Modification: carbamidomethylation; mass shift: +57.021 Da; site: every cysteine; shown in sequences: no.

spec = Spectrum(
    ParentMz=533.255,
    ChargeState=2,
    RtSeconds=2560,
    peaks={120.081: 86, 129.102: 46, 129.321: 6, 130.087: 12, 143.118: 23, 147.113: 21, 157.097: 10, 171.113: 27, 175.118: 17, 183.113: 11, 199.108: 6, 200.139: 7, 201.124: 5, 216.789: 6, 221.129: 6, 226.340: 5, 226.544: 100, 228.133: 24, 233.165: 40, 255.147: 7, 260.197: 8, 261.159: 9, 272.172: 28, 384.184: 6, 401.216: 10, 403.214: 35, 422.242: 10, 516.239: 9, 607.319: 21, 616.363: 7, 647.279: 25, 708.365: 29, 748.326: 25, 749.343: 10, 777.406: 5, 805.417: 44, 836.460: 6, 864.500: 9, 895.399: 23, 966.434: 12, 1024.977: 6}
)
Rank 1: VAFTMDEPR
Confidence in the match: near certain
Chemical formula: C46H72N12O15S
Cleavages seen: 8 of 8
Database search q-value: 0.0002
Stretches of unproven order: none
Fragment annotation: 120.08: imm F; 143.12: a2; 171.11: b2; 175.12: y1; 255.15: y2-NH3; 272.17: y2; 384.18: y3-NH3; 401.22: y3; 516.24: y4; 647.28: y5; 748.33: y6; 895.40: y7; 966.43: y8

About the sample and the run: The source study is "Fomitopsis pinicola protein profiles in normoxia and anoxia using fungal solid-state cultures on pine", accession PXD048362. Species of origin: Fomitopsis pinicola. Shotgun proteomics compared the brown-rot fungus Fomitopsis pinicola grown in solid-state culture on pine wood under normoxia (air) and anoxia (nitrogen). The aim was to characterise the molecular changes, including wood-degrading enzymes, induced by each atmosphere. Digestion of the proteins employed trypsin. Spectra from Orbitrap Exploris 480.